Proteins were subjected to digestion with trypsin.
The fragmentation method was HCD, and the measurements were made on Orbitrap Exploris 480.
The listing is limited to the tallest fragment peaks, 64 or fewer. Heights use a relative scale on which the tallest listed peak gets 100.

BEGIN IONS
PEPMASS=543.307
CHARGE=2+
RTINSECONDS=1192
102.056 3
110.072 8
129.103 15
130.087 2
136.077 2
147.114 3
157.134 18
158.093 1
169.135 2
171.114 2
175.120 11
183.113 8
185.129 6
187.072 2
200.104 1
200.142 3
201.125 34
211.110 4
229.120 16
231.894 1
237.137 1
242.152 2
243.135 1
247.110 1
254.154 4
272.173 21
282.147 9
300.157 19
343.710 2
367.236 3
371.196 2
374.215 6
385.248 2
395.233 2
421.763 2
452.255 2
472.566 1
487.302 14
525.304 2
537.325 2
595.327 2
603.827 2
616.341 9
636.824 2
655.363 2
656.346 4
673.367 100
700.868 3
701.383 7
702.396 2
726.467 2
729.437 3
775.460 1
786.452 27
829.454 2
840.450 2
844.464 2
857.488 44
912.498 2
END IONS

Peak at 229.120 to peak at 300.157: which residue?
The separation is 71.037, consistent with alanine (A) at residue mass 71.037.

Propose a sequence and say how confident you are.
- EVAIGELAQR	firm, 99%

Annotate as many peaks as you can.
y6	673.367
y8	857.488
a2	201.125
y7	786.452
b3	300.157
internal-AI-CO	157.134
b2	229.120
y4	487.302
y1	175.120
b3-H2O	282.147
y5	616.341
y3	374.215
internal-AI	185.129
b2-H2O	211.110
y6-NH3	656.346
a1	102.056
internal-AIGE	371.196
internal-AIG	242.152
b5-H2O	452.255
b4-H2O	395.233
internal-GE	187.072
internal-VA	171.114
y6-H2O	655.363
internal-EL	243.135
internal-AQ	200.104
y1-NH3	158.093

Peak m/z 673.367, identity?
That peak, m/z 673.367, is y6: the last 6 residues (GELAQR), charge 1+.

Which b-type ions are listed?
b2 and b3.

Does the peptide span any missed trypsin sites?
Zero missed sites.